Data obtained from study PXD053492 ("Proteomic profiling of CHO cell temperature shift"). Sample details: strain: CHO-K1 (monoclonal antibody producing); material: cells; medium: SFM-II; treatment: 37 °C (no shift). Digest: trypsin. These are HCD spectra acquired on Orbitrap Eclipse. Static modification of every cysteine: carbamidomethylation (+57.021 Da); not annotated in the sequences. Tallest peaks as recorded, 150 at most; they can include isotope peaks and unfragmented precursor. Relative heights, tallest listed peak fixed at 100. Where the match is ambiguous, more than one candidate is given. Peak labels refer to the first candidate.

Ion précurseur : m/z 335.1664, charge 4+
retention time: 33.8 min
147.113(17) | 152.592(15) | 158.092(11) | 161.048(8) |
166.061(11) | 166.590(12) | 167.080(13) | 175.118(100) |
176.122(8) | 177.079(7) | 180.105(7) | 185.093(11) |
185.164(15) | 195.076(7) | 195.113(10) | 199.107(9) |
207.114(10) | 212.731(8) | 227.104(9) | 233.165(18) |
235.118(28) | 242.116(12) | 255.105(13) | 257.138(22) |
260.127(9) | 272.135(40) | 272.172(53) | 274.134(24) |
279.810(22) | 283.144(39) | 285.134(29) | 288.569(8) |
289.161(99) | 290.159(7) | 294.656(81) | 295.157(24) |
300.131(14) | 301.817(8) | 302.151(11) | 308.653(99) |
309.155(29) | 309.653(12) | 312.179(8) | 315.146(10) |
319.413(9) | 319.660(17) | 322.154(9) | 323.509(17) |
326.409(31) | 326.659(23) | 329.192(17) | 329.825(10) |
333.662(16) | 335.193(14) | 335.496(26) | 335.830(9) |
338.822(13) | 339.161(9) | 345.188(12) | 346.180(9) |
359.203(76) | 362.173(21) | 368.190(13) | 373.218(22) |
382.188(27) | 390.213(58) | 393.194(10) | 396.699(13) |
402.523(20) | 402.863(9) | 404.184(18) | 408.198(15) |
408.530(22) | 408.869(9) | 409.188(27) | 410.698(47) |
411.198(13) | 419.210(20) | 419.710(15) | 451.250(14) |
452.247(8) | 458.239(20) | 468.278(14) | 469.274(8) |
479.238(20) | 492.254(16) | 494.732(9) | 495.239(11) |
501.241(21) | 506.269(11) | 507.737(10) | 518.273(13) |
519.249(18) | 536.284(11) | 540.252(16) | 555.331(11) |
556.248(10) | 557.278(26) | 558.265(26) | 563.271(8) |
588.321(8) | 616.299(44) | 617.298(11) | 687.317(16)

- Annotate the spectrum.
  175.118 y_1 +R, 289.161 y_2 +N, 390.213 y_3 +T, 518.273 y_4 +Q, 195.113 b_2 +PP, 166.590 b_3^2 +H, 479.238 b_4 +F, 616.299 b_5 +H, 308.653 b_5^2, 382.188 b_6^2 +F, 410.698 b_7^2 +G, 274.134 b_7^3, 158.092 y_1-17, 272.135 y_2-17, 501.241 y_4-17, 557.278 y_5-18, 558.265 y_5-17, 495.239 y_8-17^2, 563.271 y_9-18^2, 519.249 internal PHFH, 176.122 y_1 M+1, 309.155 b_5^2 M+1, 411.198 b_7^2 M+1, 617.298 b_5 M+1

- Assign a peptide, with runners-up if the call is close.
  PPHFHFGQTNR
Match confidence: 0.99

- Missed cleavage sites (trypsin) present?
  Zero missed sites.

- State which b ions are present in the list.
  b2, b3, b4, b5, b6 and b7.

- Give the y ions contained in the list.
  y1, y2, y3 and y4.